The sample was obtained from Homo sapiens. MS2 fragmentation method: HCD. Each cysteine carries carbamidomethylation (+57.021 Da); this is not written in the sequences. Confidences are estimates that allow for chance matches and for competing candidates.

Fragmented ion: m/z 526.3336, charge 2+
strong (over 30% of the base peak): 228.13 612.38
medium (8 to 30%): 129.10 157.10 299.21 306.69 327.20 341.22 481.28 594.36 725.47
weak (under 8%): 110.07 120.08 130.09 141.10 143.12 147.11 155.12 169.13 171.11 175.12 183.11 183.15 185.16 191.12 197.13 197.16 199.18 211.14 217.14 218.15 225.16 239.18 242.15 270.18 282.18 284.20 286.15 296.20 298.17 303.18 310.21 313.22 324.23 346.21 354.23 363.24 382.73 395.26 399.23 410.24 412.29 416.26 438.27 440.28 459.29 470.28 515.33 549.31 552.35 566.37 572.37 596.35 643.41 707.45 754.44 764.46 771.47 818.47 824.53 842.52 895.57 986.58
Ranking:
1) GVAVIPVLQR: 0.99
Mods: none
Formula: C48H86N14O12
Theoretical neutral mass: 1050.6550 Da
Matched intensity: 75%
From protein: ADP-sugar pyrophosphatase (NUDT5, Q9UKK9)
Residues: 61-70
Taxon: Homo sapiens
Assigned peaks: 175.12 -> y1+ +R | 303.18 -> y2+ +Q | 416.26 -> y3+ +L | 515.33 -> y4+ +V | 612.38 -> y5+ +P | 306.69 -> y5++ | 725.47 -> y6+ +I | 363.24 -> y6++ | 824.53 -> y7+ +V | 895.57 -> y8+ +A | 157.10 -> b2+ +GV | 228.13 -> b3+ +A | 327.20 -> b4+ +V | 440.28 -> b5+ +I | 286.15 -> y2-NH3+ | 399.23 -> y3-NH3+ | 129.10 -> a2+ | 299.21 -> a4+ | 412.29 -> a5+ | 143.12 -> internal VA-CO | 169.13 -> internal PV-CO | 171.11 -> internal VA | 183.15 -> internal IP-CO | 197.13 -> internal PV | 211.14 -> internal IP | 242.15 -> internal LQ | 270.18 -> internal VAV | 284.20 -> internal AVI | 310.21 -> internal VIP | 341.22 -> internal VLQ | 438.27 -> internal PVLQ